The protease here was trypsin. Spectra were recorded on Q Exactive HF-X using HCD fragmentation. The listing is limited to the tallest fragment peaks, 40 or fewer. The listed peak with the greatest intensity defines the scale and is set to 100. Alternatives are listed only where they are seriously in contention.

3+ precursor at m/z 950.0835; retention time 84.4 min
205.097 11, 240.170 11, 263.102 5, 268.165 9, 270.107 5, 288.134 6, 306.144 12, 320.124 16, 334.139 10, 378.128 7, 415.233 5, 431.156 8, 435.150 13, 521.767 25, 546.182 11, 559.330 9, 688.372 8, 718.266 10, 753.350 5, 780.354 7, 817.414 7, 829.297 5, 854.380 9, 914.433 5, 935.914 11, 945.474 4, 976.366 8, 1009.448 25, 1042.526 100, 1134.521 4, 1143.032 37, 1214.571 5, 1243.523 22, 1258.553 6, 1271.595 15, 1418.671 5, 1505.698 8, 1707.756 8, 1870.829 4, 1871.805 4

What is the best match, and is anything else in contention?
(ac)-SGFDDPGIFYSDSFGGDPGAEEGQARK
Probability correct: 0.99

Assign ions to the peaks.
205.097 = int GF; 263.102 = int FD; 268.165 = int PGI; 270.107 = int DPG; 306.144 = a3; 320.124 = int GFD; 334.139 = b3; 378.128 = int FDD; 415.233 = int PGIF; 431.156 = b4-18; 435.150 = int GFDD; 521.767 = y10(2+); 546.182 = b5-18; 559.330 = y5; 688.372 = y6; 718.266 = b7; 753.350 = y15(2+); 817.414 = y7; 854.380 = y17(2+); 935.914 = y18(2+); 945.474 = y9; 1009.448 = y19(2+); 1042.526 = y10; 1134.521 = y22-17(2+); 1143.032 = y22(2+); 1214.571 = y12; 1271.595 = y13; 1418.671 = y14; 1505.698 = y15; 1707.756 = y17; 1870.829 = y18

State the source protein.
DNA replication licensing factor MCM5 (Mcm5, P49718), residues 2 to 28.

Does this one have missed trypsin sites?
Total missed: 1 (after R26).

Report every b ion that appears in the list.
b3 and b7.

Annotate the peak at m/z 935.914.
The signal at m/z 935.914 is annotated y18(2+): the last 18 residues (YSDSFGGDPGAEEGQARK), charge 2+.